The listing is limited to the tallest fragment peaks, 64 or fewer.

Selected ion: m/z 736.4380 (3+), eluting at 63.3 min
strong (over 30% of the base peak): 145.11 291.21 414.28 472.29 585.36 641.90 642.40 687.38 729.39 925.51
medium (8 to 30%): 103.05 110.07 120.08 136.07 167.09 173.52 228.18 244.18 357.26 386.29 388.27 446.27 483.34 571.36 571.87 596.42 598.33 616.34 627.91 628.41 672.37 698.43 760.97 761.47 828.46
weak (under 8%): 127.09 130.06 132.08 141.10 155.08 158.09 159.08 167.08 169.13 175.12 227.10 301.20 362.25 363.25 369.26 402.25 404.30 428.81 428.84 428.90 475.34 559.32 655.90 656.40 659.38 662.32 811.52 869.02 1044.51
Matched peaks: 175.12 (y1+ +R); 446.27 (y4+ +TLG); 672.37 (y6+ +PE); 729.39 (y7+ +G); 828.46 (y8+ +V); 925.51 (y9+ +P); 655.90 (y11++ +K[+144.1021]I); 760.97 (y13++ +PI); 244.18 (b1+ +[+144.1021]-V); 357.26 (b2+ +L); 472.29 (b3+ +D); 559.32 (b4+ +S); 616.34 (b5+ +G); 687.38 (b6+ +A); 585.36 (b9++ +PIK[+144.1021]); 641.90 (b10++ +I); 158.09 (y1-NH3+); 598.33 (b5-H2O+); 659.38 (a6+); 127.09 (internal GP-CO); 155.08 (internal GP); 227.10 (internal PE); 386.29 (internal IK[+144.1021]); 483.34 (internal PIK[+144.1021]); 596.42 (internal PIK[+144.1021]I); 145.11 (tag ion); 642.40 (b10++ isotope); 656.40 (y11++ isotope); 761.47 (y13++ isotope)
ID: [+144.1021]-VLDSGAPIK[+144.1021]IPVGPETLGR (very strong, 99%)
Mods: an iTRAQ 4-plex tag on the N-terminus and an iTRAQ 4-plex tag on K9
Intensity explained: 65%
Cleavages seen: 14 of 18
Source protein: ATP synthase F(1) complex subunit beta, mitochondrial (ATP5F1B, P06576)
Location: 125-143
Species: Homo sapiens
Observed mass: 2206.292 Da

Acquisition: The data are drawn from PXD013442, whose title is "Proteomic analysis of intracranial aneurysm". The biological material was derived from Homo sapiens. Sample conditions: material: brain vessel tissue; groups in itraq mix: control and three intracranial aneurysm subgroups (pooled). The digest was prepared with trypsin. Acquired on LTQ Orbitrap with HCD.